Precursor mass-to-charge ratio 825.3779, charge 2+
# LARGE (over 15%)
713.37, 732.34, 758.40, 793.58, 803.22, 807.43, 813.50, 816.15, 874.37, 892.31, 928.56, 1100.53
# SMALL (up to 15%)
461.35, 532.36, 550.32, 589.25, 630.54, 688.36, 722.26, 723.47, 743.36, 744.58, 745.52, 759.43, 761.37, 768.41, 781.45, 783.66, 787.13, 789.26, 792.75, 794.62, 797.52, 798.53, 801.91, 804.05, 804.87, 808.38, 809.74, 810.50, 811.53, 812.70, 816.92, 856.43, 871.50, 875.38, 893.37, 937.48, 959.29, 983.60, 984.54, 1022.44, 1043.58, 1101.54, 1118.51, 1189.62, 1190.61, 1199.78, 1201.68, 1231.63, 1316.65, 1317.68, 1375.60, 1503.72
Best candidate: SVM[Oxidation]DTGDGLPEAWQK - 99%
Mods: oxidation on M3
Chemical formula: C70H108N18O26S
Theoretical neutral mass: 1648.7403 Da
Explained intensity: 50%
Backbone bonds with an ion: 12 of 14
Observed mass: 1648.741 Da
What each peak is:
- 461.35: y3+
- 758.40: y6+
- 871.50: y7+
- 928.56: y8+
- 1043.58: y9+
- 1100.53: y10+
- 1201.68: y11+
- 1316.65: y12+
- 732.34: y13++
- 550.32: b5+
- 722.26: b7+
- 892.31: b9+
- 1118.51: b11+
- 1189.62: b12+
- 1375.60: b13+
- 1503.72: b14+
- 723.47: y13-H2O++
- 589.25: b6-H2O+
- 761.37: b8-H2O+
- 874.37: b9-H2O+
- 816.15: precursor-H2O++
- 759.43: y6+ 13C
- 875.38: b9-H2O+ 13C
- 893.37: b9+ 13C
- 1101.54: y10+ 13C
- 1190.61: b12+ 13C
- 1317.68: y12+ 13C

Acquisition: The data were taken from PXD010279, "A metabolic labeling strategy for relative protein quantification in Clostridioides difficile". The sample material stems from Clostridioides difficile 630. The study establishes 15N metabolic labeling for relative protein quantification in Clostridioides difficile 630Δerm. Cytosolic proteomes of cells grown in complex medium (BHI) and two minimal media (CDMM, CDCM), harvested in late exponential and early stationary phase in biological triplicates, were spiked with a 15N-labelled heavy standard and compared with label-free quantification (NSAF, LFQ). Recorded for this sample: strain: 630Δerm; material: cells; extract: cytosolic protein fraction; medium: brain heart infusion (BHI) complex medium; time: late exponential phase; internal standard: 15N-labelled cells grown on 15N-CDCM. Proteolytic enzyme: trypsin. Precursors were fragmented using CID; instrument: LTQ Orbitrap Velos. Low-resolution MS/MS; allow 0.5 m/z on fragment masses.